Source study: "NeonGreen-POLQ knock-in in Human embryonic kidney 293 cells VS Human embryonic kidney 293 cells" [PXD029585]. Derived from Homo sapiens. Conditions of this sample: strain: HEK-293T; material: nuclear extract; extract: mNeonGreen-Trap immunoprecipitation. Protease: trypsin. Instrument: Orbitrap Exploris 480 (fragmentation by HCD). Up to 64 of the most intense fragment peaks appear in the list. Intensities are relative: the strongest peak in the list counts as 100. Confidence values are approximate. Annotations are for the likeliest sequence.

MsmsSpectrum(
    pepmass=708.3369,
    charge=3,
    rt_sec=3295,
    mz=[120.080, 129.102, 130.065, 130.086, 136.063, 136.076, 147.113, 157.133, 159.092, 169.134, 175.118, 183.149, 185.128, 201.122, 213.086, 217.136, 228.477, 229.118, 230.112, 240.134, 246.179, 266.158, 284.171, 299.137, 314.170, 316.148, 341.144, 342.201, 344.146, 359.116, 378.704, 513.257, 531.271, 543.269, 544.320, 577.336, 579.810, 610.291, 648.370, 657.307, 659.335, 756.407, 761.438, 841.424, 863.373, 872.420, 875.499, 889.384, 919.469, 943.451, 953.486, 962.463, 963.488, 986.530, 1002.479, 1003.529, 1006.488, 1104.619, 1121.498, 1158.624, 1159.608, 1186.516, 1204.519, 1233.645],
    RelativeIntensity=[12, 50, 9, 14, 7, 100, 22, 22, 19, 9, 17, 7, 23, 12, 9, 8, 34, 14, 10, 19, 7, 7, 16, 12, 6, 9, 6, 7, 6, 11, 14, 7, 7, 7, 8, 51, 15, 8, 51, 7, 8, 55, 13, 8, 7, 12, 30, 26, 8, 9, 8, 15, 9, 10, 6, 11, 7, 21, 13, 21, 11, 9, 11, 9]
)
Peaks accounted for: 147.113 -> y1; 284.171 -> y2; 544.320 -> y4; 659.335 -> y5; 756.407 -> y6; 378.704 -> y6^2+; 919.469 -> y7; 1006.488 -> y8; 1121.498 -> y9; 531.271 -> b5; 889.384 -> b9; 1002.479 -> b10; 1204.519 -> b12; 129.102 -> y1-H2O; 130.086 -> y1-NH3; 266.158 -> y2-H2O; 240.134 -> b2-H2O; 513.257 -> b5-H2O; 1186.516 -> b12-H2O; 316.148 -> LDS internal; 344.146 -> DLD internal; 359.116 -> GGED internal; 610.291 -> PDFLH internal; 120.080 -> imm F; 136.076 -> imm Y
Likeliest peptide: KESSVGGEDLDSYPDFLHK
Estimated confidence: confident, 99%
Lower-ranked matches: n/a
Modified residues: none
Formula: C93H139N23O34
Calculated monoisotopic mass: 2121.9855 Da
Error: +1.6 ppm
Intensity explained: 45%
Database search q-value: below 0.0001
Measured neutral mass: 2121.989 Da
Order taken from the database: K1-V5, G6-D9, F16-L17